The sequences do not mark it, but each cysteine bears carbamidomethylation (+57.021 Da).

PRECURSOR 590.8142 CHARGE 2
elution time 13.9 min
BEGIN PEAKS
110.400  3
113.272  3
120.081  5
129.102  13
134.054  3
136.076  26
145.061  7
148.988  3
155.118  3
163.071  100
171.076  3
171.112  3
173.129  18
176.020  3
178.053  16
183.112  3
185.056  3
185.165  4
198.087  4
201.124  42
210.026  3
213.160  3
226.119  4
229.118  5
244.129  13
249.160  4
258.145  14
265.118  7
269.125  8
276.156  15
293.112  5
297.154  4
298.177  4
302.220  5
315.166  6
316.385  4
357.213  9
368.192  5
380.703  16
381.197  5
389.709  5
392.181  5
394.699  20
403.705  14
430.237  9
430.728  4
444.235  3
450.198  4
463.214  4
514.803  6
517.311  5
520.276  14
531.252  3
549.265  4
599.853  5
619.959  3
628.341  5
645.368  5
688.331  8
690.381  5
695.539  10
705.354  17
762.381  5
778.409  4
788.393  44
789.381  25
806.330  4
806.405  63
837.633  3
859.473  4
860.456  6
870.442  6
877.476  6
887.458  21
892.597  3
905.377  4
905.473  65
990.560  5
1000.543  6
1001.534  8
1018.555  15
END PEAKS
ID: KDLYANTVLSG
Confidence in the match: almost certain
Modifications: none
Molecular formula: C52H85N13O18
Calculated monoisotopic mass: 1179.6136 Da
Intensity explained: 72%
Bond coverage: 7 of 10
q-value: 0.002
Precursor neutral mass: 1179.614 Da
Identified fragments: 163.07 -> y2, 905.47 -> b8, 806.41 -> b7, 788.39 -> b7-H2O, 201.12 -> int(TV), 136.08 -> imm. Y, 789.38 -> b7-NH3, 887.46 -> b8-H2O, 394.70 -> b7-H2O++, 173.13 -> int(TV-CO), 705.35 -> b6, 276.16 -> y3, 1018.56 -> b9, 403.71 -> b7++, 258.15 -> y3-H2O, 520.28 -> b4, 244.13 -> b2, 357.21 -> b3, 1001.53 -> b9-NH3, 688.33 -> b6-NH3, 145.06 -> y2-H2O, 877.48 -> a8, 315.17 -> int(NTV), 1000.54 -> b9-H2O, 990.56 -> a9, 392.18 -> int(DLY), 229.12 -> int(DL), 226.12 -> b2-H2O, 185.17 -> int(VL-CO), 778.41 -> a7, 297.15 -> int(NTV-H2O), 450.20 -> int(YANT), 183.11 -> int(TV-H2O), 213.16 -> int(VL), 444.24 -> b8-H2O++

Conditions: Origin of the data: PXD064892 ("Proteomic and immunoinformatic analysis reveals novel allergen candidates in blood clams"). Lyophilized clam soft tissue; 2D gel spots excised, Coomassie stained, in-gel trypsin digested, C18 StageTip desalted; nanoLC (EASY-nLC 1000, C18) coupled to Q Exactive HF MS/MS. In-solution S-Trap digests run on Orbitrap Exploris 240. Digested with trypsin. Instrument | Orbitrap Exploris 240.